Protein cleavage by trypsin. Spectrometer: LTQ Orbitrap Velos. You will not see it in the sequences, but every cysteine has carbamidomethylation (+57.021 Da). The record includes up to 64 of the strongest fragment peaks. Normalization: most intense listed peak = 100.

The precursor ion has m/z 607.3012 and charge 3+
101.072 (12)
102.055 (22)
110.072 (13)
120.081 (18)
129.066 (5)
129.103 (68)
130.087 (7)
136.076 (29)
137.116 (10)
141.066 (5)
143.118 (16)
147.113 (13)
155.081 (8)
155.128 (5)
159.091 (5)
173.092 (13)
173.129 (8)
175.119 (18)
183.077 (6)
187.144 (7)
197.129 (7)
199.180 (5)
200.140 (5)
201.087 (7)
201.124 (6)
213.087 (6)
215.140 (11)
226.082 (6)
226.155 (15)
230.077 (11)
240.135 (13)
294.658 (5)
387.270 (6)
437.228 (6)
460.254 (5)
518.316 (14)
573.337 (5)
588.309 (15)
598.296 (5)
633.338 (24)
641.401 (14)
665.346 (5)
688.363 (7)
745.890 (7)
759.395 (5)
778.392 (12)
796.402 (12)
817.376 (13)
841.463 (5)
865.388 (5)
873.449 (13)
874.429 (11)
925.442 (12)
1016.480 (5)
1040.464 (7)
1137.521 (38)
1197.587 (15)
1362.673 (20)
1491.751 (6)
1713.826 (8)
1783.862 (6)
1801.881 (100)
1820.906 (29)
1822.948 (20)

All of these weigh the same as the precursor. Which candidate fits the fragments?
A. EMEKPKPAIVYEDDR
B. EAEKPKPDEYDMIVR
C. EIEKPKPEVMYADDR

The peptide is EAEKPKPDEYDMIVR (B). How many b and y ions does each candidate match? 1 for A, 11 for B and 1 for C.

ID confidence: 99%
Identified fragments: y9 = 1137.521; Imm-Y = 136.076; y5 = 633.338; a1 = 102.055; y11 = 1362.673; y1 = 175.119; y4 = 518.316; a2 = 173.092; y6-H2O = 778.392; y7 = 925.442; y6 = 796.402; b2 = 201.087; y8 = 1040.464; y12++ = 745.890; b2-H2O = 183.077; y3 = 387.270